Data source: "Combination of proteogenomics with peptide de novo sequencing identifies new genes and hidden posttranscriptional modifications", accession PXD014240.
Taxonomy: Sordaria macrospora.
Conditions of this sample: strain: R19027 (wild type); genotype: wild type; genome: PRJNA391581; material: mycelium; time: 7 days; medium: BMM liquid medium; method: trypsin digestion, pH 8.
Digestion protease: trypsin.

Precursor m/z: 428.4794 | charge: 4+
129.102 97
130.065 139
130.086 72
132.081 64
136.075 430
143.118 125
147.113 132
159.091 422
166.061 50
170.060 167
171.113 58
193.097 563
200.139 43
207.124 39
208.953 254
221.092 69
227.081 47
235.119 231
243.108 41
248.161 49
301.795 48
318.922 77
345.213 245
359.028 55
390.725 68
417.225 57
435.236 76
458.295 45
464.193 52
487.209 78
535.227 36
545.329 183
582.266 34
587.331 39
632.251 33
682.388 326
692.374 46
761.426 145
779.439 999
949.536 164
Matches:
1. GYWGANLGLPHSLPTK, probability 99%
Mods: none | Precursor mass error: -0.3 ppm | Cleavages seen: 10 of 15 | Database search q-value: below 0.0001 | Protein's organism: Sordaria macrospora | Measured neutral mass: 1709.888 Da | Stretches of unproven order: G1-Y2, W3-G4, N6-L9
Interpreted peaks:
129.102 97 y1-H2O
130.065 139 unknown
130.086 72 y1-NH3
132.081 64 unknown
136.075 430 imm. Y
143.118 125 internal LG-CO
147.113 132 y1
159.091 422 imm. W
166.061 50 unknown
170.060 167 unknown
171.113 58 internal LG
193.097 563 a2
200.139 43 unknown
207.124 39 internal PH-CO
208.953 254 unknown
221.092 69 b2
227.081 47 unknown
235.119 231 internal PH
243.108 41 internal GAN
248.161 49 y2
301.795 48 unknown
318.922 77 unknown
345.213 245 y3
359.028 55 unknown
390.725 68 unknown
417.225 57 unknown
435.236 76 internal LPHS
458.295 45 y4
464.193 52 b4
487.209 78 unknown
535.227 36 b5
545.329 183 y5
582.266 34 unknown
587.331 39 unknown
632.251 33 b6-NH3
682.388 326 y6
692.374 46 unknown
761.426 145 y7-H2O
779.439 999 y7
949.536 164 unknown